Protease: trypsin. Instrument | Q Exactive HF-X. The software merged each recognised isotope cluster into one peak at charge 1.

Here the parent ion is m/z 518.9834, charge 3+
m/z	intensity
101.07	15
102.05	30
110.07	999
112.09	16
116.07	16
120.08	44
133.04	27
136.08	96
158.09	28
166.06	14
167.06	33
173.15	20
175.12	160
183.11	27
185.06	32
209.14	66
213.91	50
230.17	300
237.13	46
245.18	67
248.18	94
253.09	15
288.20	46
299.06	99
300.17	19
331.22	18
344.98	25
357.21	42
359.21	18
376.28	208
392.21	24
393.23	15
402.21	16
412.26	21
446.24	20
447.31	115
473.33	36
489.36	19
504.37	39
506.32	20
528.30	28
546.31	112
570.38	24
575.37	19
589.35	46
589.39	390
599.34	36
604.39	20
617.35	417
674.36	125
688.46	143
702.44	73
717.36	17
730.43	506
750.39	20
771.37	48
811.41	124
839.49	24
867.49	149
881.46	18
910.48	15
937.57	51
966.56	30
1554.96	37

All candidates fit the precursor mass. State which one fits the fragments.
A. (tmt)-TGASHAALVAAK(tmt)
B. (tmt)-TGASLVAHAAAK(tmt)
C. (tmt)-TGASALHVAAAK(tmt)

(tmt)-TGASALHVAAAK(tmt) (C). b and y ions matched: 4 for A, 6 for B and 10 for C.

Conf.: strong, 95%
Marked peaks: y1 at 376.28; y2 at 447.31; y4 at 589.39; y5 at 688.46; b1 at 331.22; b4 at 546.31; b5 at 617.35; b6 at 730.43; b7 at 867.49; b8 at 966.56; b4-H2O at 528.30; b5-H2O at 599.34; a5 at 589.35; a6 at 702.44; a7 at 839.49; int HV-CO at 209.14; int HV at 237.13; immonium H at 110.07; cleaved tag at 230.17